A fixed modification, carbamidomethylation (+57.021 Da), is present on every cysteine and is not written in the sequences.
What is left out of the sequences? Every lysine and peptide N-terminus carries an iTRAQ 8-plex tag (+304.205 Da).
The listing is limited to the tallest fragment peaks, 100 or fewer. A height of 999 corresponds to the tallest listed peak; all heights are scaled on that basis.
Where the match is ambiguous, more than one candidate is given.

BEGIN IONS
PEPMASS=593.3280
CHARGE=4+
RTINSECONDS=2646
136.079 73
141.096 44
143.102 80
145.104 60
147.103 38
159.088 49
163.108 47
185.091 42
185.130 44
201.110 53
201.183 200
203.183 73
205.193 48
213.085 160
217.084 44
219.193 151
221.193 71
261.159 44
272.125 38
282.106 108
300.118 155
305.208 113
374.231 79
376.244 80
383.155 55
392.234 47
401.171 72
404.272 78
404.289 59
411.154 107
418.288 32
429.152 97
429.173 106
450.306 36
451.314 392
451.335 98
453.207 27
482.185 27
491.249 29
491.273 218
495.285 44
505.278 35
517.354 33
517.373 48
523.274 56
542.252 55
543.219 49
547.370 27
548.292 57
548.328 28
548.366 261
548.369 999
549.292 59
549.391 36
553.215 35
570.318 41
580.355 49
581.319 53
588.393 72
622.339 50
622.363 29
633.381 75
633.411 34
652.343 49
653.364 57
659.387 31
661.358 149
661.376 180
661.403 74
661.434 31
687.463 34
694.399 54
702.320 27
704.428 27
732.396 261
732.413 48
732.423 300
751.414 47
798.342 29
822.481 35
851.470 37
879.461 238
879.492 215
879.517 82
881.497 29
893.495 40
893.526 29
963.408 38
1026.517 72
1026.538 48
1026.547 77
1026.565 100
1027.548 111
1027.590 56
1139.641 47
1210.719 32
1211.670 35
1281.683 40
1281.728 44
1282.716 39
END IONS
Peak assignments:
| m/z | ion |
|---|---|
| 282.106 | internal PDS-H2O |
| 300.118 | internal PDS |
| 376.244 | b1 |
| 451.314 | y1 |
| 491.273 | b2 |
| 548.292 | b3 |
| 548.369 | y2 |
| 633.381 | a4 |
| 661.376 | b4 |
| 732.423 | b5 |
| 879.492 | b6 |
| 1026.565 | b7 |
| 1139.641 | b8 |
| 1281.728 | b10 |
Top hit: ADGIAFFIAAPDSEIPK [confident]
Mods: only the fixed ones | Formula: C96[13C]14H172N24[15N]2O31 | Bond coverage: 11 of 16 | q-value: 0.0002 | Stretches of unproven order: P11-I15

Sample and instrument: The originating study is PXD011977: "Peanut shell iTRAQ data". The sample comes from Arachis hypogaea. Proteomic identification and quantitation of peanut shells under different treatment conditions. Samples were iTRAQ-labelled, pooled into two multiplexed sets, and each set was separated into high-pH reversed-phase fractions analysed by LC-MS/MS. Sample details: run type: fraction series; material: shell; extract: high-pH reversed-phase peptide fraction; itraq channels: mixed treatment conditions. Digestion enzyme: trypsin. What were the spectra measured on? TripleTOF 5600.